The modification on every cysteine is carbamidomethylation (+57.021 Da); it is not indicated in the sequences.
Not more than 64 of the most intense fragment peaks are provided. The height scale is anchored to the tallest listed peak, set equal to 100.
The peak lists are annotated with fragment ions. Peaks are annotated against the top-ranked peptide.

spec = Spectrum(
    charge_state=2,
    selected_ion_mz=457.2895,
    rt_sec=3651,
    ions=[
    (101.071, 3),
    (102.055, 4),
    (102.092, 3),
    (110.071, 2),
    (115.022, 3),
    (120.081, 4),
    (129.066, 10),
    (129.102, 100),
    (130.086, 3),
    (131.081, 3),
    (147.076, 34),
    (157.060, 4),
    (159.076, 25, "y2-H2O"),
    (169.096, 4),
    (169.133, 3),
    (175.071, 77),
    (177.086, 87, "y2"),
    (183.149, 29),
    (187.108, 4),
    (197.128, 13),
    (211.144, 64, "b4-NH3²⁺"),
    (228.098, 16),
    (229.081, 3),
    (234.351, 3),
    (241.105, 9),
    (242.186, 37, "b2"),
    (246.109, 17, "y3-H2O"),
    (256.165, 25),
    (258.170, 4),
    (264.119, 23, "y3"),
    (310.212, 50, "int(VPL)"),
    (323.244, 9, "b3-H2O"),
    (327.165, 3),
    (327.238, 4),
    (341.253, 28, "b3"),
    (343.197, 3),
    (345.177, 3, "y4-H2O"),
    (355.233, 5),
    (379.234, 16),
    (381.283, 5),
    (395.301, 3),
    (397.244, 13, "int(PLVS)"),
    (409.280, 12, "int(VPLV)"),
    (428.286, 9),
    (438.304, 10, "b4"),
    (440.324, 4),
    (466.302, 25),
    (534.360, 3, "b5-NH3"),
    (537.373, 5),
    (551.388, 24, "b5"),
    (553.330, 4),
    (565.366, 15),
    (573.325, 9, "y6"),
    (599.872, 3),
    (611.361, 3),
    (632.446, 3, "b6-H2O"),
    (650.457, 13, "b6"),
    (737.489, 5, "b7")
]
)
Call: LKVPLVSSA (confident)
Modifications: none; Precursor mass error: +0.0 ppm; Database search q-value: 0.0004; Precursor neutral mass: 912.564 Da

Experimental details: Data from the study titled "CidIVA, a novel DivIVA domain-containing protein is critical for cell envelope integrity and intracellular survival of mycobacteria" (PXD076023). Recorded for this sample: organism: Mycobacterium smegmatis; material: cell lysate immunoprecipitate; treatment: anti-FLAG pull-down; time: 12 h growth. Digestion: trypsin. Recorded with HCD fragmentation (instrument: orbitrap).